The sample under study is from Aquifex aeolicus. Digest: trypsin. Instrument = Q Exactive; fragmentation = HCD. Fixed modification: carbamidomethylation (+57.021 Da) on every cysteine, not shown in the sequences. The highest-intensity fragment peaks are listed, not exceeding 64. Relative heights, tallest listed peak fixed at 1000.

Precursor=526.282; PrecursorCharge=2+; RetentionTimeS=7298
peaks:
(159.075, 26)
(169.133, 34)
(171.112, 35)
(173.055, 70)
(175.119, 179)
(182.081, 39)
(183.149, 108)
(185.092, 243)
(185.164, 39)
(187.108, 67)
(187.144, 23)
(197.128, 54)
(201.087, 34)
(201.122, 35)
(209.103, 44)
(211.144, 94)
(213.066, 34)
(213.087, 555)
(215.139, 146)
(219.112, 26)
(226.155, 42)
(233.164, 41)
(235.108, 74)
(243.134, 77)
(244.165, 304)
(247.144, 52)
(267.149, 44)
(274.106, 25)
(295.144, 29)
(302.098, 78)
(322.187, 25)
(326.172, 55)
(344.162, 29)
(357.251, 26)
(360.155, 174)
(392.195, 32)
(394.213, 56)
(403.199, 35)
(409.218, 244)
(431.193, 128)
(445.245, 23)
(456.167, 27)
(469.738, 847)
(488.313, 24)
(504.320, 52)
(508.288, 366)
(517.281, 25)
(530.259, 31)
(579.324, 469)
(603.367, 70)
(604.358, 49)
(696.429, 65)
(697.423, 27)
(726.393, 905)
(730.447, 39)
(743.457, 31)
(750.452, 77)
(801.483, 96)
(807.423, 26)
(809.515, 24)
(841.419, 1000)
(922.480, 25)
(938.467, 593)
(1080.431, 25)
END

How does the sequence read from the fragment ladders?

The neutral mass is 1050.549 Da for the 2+ precursor at m/z 526.282.

y series | from C-terminus | start H2O + H+ (19.018):
y1 175.119: +156.101 = R
y2 322.187: +147.068 = F
y3 409.218: +87.031 = S
y4 508.288: +99.070 = V
y5 579.324: +71.036 = A
y6 726.393: +147.069 = F
y7 841.419: +115.026 = D
y8 938.467: +97.048 = P
Interval from the last y ion to the full peptide (MH+): 113.09 = L/I

b series read N-terminus first; origin at a proton (1.007):
b2 211.144: +210.137 = a mass that would fit L/I + P
b3 326.172: +115.028 = D

Spectrum assigned to IPDFAVSFR (calc. 1050.550 Da). The ladders do not distinguish L from I.

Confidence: very high, 99%
Peak identities: 175.119: y1 +R; 322.187: y2 +F; 409.218: y3 +S; 508.288: y4 +V; 579.324: y5 +A; 726.393: y6 +F; 841.419: y7 +D; 938.467: y8 +P; 469.738: y8²⁺; 211.144: b2 +IP; 326.172: b3 +D; 392.195: y3-NH3; 183.149: a2; 517.281: prec-H2O²⁺; 171.112: int. AV; 185.092: int. PD-CO; 187.108: int. VS; 213.087: int. PD; 219.112: int. FA; 235.108: int. SF; 360.155: int. PDF; 431.193: int. PDFA; 530.259: int. PDFAV
Probable second peptide in the scan: DGEFVFIPK [z=2] - 173.055: b2; 244.165: y2; 302.098: b3; 357.251: y3; 504.320: y4; 750.452: y6